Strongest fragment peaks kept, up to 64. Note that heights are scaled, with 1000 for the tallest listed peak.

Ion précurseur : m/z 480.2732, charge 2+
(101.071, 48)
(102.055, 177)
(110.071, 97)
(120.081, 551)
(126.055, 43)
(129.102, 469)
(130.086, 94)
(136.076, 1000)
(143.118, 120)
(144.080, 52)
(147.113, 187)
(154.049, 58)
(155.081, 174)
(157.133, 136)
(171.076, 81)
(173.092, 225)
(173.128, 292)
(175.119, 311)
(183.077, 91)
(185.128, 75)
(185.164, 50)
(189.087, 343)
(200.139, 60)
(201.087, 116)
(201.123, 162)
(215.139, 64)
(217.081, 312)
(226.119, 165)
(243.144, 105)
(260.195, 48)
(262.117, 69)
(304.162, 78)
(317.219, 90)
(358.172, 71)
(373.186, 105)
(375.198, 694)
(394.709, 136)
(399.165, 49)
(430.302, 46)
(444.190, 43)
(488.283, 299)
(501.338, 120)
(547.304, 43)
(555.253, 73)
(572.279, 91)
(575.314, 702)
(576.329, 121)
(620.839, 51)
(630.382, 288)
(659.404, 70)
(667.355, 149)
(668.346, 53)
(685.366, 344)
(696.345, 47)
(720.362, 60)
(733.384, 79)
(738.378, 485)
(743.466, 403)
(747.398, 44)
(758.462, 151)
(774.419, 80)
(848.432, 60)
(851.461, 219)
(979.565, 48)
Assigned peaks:
  147.113 y1+
  260.195 y2+
  317.219 y3+
  430.302 y4+
  501.338 y5+
  630.382 y6+
  743.466 y7+
  217.081 b2+
  129.102 y1-H2O+
  130.086 y1-NH3+
  189.087 a2+
  102.055 Imm-E
Proposed peptide: SEIEALGLK (0.99)
PTMs: none
Chemical formula: C42H74N10O15
Intensity explained: 23%
Bond coverage: 7 of 8
Precursor neutral mass: 958.532 Da
Apparently also in the isolation window: EAFNKLYSIAER, charge 3, m/z 480.92; its peaks: y1+ 175.119, b2+ 201.087, y2+ 304.162, y3+ 375.198, y4+ 488.283, y5+ 575.314, y6+ 738.378, y7+ 851.461

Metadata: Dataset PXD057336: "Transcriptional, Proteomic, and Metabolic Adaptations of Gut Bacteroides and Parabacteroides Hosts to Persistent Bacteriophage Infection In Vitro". Proteolytic enzyme: trypsin. The peptide ions were fragmented by HCD; the mass spectrometer was Orbitrap Exploris 480.